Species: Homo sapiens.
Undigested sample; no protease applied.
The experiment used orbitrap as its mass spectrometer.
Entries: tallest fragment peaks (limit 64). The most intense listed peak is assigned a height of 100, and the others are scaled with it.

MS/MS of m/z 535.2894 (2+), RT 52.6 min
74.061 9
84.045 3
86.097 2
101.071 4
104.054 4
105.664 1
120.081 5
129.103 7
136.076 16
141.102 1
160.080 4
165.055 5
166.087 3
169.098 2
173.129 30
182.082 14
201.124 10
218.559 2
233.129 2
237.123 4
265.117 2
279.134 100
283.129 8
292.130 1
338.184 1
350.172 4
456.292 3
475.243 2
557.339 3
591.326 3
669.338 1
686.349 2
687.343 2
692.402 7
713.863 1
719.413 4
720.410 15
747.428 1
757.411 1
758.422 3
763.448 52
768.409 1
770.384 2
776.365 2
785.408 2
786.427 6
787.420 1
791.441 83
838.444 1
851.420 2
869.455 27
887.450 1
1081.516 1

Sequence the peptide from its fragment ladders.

Given a precursor m/z of 535.2894 and a charge of 2+, the neutral mass equals 1068.564 Da.

y series (read from the C-terminus; start 19.018, water plus a proton):
y1 182.082: +163.064 = Y
y2 279.134: +97.052 = P
y3 350.172: +71.038 = A
y? 770.384: +420.212 = a gap, not read here
y? 869.455: +99.071 = V
Mass difference, last y ion to MH+: 200.12 = a gap that may be L/I + S, or T + V (this step gives no order)

The b ions, taken from the N-terminus, build up from a proton (1.007):
b2 201.124: +200.117 = a gap that may be L/I + S, or T + V (this step gives no order)
b4 456.292: +255.168 = a gap that may be R + V (this step gives no order)
b5 557.339: +101.047 = T
b6 720.410: +163.071 = Y
b7 791.441: +71.031 = A
Whole peptide (MH+, less water) minus the last b ion: 260.12 = a gap that may be L/I + M(+15.99), or P + Y (this step gives no order)

b 456.292 plus y 770.384 differs from the neutral mass plus two protons by 156.10 = R

Combined: (200.117 Da)VRTYAPY. These steps give only the mass of each gap.

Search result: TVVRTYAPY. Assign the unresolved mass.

200.117: TV, 200.116 by calculation
Peptide mass: 1068.560 Da (calculated).

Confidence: near certain
Explained peaks: y(1) 182.082, y(2) 279.134, y(3) 350.172, y(6) 770.384, y(7) 869.455, b(2) 201.124, b(4) 456.292, b(5) 557.339, b(6) 720.410, b(7) 791.441, a(1) 74.061, a(2) 173.129, a(7) 763.448, AP-CO internal 141.102, AP internal 169.098, TY-CO internal 237.123, TY internal 265.117, Imm-Y 136.076